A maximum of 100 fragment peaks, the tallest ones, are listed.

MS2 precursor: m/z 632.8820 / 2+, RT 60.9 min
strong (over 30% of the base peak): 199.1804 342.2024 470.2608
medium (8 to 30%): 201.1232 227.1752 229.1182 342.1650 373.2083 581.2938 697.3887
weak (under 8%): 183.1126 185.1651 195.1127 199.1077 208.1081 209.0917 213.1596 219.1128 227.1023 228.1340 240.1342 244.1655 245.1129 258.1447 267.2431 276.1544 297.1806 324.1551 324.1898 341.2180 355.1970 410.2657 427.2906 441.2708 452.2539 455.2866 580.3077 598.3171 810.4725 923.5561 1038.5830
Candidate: LLDLLVQPPEK (99%)
Modified residues: none
Monoisotopic mass: 1263.7438 Da
Mass error: +4.4 ppm
Organism: Leishmania mexicana
Precursor neutral mass: 1263.749 Da
Residues whose order the peaks leave open: E10-K11
Peak assignments:
- 276.1544: y2 +EK
- 373.2083: y3 +P
- 470.2608: y4 +P
- 598.3171: y5 +Q
- 697.3887: y6 +V
- 810.4725: y7 +L
- 923.5561: y8 +L
- 1038.5830: y9 +D
- 227.1752: b2 +LL
- 342.2024: b3 +D
- 455.2866: b4 +L
- 258.1447: y2-18
- 355.1970: y3-18
- 452.2539: y4-18
- 580.3077: y5-18
- 581.2938: y5-17
- 324.1898: b3-18
- 199.1804: a2
- 427.2906: a4
- 185.1651: int(LV-28)
- 195.1127: int(PP)
- 199.1077: int(PE-28)
- 201.1232: int(LD-28)
- 209.0917: int(PE-18)
- 213.1596: int(LV)
- 227.1023: int(PE)
- 228.1340: int(VQ)
- 229.1182: int(LD)
- 324.1551: int(PPE)
- 341.2180: int(LVQ)
- 441.2708: int(DLLV)

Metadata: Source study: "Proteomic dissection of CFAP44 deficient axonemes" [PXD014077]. Biological source: Leishmania mexicana MHOM/GT/2001/U1103. Recorded for this sample: strain: MHOM/GT/2001/U1103 Cas9 T7; material: flagellar skeletons (axonemes) of promastigotes; genotype: parental (Cas9 T7); extract: detergent- and salt-insoluble flagellar skeleton fraction. Protease used: trypsin. Precursors were fragmented using HCD; instrument: Q Exactive.